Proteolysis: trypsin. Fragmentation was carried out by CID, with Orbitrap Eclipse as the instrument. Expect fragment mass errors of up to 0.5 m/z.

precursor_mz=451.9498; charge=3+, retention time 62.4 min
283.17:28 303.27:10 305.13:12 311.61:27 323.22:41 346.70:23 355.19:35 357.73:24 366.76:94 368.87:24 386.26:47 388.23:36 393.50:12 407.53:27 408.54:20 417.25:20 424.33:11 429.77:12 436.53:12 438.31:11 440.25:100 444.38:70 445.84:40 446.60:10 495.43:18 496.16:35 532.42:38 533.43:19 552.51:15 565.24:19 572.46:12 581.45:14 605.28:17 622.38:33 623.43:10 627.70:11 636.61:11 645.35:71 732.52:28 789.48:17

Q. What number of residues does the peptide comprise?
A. 7 residues in total.

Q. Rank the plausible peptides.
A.
  (tmtpro)-LNLSGNK(tmtpro): 90%

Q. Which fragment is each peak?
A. y(4)^2 = 355.19, b(4)^2 = 366.76, b(5)-H2O^2 = 386.26, b(2) = 532.42, y(2) = 565.24, y(3) = 622.38, y(3) 13C = 623.43, b(3) = 645.35, b(4) = 732.52, b(5) = 789.48

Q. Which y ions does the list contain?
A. y2, y3 and y4.

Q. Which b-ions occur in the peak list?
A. b2, b3, b4 and b5.

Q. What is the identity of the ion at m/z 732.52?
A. Assignment for m/z 732.52: b(4), i.e. the first 4 residues (LNLS), charge 1+.

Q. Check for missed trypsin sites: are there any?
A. The peptide contains none.